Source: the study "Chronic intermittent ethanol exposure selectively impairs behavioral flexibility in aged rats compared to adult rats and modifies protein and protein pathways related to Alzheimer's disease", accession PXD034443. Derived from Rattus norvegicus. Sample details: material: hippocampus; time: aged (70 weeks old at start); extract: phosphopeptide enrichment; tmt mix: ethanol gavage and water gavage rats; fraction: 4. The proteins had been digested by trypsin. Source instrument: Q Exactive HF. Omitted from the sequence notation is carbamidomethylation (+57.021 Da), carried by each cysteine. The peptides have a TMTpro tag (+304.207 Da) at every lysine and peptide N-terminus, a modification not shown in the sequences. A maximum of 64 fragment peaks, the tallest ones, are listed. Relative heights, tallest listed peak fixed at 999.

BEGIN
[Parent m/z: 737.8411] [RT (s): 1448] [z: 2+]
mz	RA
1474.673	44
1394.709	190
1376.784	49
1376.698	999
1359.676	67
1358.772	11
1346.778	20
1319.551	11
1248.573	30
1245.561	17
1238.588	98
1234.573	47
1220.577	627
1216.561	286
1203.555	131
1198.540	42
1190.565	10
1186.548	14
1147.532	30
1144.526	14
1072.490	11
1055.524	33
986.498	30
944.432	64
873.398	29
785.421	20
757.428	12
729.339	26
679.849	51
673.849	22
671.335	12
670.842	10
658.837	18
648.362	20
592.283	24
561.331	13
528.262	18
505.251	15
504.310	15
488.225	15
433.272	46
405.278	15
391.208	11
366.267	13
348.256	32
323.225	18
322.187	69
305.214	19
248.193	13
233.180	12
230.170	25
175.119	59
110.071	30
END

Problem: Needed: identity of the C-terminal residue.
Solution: R = arginine.

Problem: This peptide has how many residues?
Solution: Number of residues: 10.

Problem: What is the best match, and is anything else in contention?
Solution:
1. QAGSHSNS(+79.97)FR, high, 99%

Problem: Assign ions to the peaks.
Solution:
* 175.119 = y1
* 322.187 = y2
* 433.272 = b1
* 504.310 = b2
* 561.331 = b3
* 648.362 = b4
* 785.421 = b5
* 986.498 = b7
* 391.208 = y3-H3PO4
* 505.251 = y4-H3PO4
* 592.283 = y5-H3PO4
* 873.398 = y8-H3PO4
* 944.432 = y9-H3PO4
* 1055.524 = b8-H3PO4
* 528.262 = b8-H3PO4^2
* 405.278 = a1
* 757.428 = a5
* 1474.673 = precursor
* 110.071 = immonium H
* 305.214 = cleaved tag